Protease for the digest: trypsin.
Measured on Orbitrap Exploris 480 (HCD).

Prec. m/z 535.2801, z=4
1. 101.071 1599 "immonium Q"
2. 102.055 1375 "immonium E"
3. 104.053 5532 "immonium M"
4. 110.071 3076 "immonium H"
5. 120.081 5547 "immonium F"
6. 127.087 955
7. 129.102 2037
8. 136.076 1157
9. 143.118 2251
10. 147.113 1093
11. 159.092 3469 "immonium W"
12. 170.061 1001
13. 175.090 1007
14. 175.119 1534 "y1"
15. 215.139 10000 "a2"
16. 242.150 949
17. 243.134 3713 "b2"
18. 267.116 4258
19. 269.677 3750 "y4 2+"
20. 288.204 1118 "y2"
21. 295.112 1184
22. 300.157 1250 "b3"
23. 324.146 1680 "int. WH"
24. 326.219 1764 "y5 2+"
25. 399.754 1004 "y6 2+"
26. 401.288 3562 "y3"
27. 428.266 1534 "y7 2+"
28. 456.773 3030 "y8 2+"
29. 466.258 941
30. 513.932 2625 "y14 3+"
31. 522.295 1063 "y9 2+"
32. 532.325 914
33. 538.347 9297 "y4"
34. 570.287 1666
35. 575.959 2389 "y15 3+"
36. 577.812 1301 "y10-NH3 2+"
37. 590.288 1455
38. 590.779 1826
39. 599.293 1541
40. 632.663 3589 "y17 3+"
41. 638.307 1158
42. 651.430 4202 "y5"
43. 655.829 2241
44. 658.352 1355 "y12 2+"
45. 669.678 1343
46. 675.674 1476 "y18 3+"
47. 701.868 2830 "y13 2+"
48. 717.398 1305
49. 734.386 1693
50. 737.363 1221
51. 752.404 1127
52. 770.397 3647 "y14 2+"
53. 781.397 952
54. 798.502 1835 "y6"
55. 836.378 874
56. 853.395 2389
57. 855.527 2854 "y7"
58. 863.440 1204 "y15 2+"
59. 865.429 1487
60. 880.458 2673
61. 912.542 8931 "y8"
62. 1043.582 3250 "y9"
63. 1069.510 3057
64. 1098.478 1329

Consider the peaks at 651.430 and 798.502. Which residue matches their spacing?
The residue matching the gap of 147.072 is phenylalanine (F), residue mass 147.068.

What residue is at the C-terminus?
Arginine, symbol R.

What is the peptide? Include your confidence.
  LEGIWHSGSQMGGFIHLLR (99%)
Probably mixed in: MYLQGFMSDWAKK, charge 3, m/z 535.59; its peaks: 147.113 -> y1 | 295.112 -> b2 | 532.325 -> y4 | 734.386 -> y6 | 865.429 -> y7 | 1069.510 -> y9